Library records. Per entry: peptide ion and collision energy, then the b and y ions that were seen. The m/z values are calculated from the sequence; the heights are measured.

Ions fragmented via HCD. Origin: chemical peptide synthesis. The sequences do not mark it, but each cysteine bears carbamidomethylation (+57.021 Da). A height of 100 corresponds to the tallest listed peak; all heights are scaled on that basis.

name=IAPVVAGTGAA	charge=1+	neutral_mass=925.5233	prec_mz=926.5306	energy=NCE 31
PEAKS
282.181: 42 <b3>
319.161: 13 <y4>
376.183: 18 <y5>
381.250: 54 <b4>
447.220: 43 <y6>
480.318: 82 <b5>
546.288: 35 <y7>
551.355: 38 <b6>
608.377: 17 <b7>
742.409: 100 <y9>
766.446: 22 <b9>
837.483: 11 <b10>
$$$$

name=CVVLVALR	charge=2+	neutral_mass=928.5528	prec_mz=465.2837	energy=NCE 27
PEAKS
175.119: 3 <y1>
260.106: 39 <b2>
288.203: 2 <y2>
359.175: 16 <b3>
359.240: 11 <y3>
458.309: 23 <y4>
472.259: 3 <b4>
571.393: 44 <y5>
670.461: 100 <y6>
769.529: 5 <y7>
$$$$

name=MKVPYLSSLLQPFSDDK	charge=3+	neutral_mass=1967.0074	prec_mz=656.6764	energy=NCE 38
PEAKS
147.113: 20 <y1>
189.087: 14 <y3^2>
260.143: 14 <b2>
262.140: 36 <y2>
354.664: 7 <y6^2>
359.211: 18 <b3>
366.709: 2 <b6^2>
377.167: 12 <y3>
456.264: 3 <b4>
464.199: 42 <y4>
611.267: 26 <y5>
619.327: 7 <b5>
708.320: 100 <y6>
732.411: 6 <b6>
836.378: 3 <y7>
906.475: 11 <b8>
1019.559: 9 <b9>
1236.611: 3 <y11>
$$$$

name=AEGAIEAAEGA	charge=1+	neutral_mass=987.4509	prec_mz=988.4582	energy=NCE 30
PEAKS
201.087: 55 <b2>
258.108: 64 <b3>
276.119: 12 <y3>
329.146: 100 <b4>
442.230: 67 <b5>
571.272: 24 <b6>
642.309: 93 <b7>
713.346: 98 <b8>
842.389: 17 <b9>
$$$$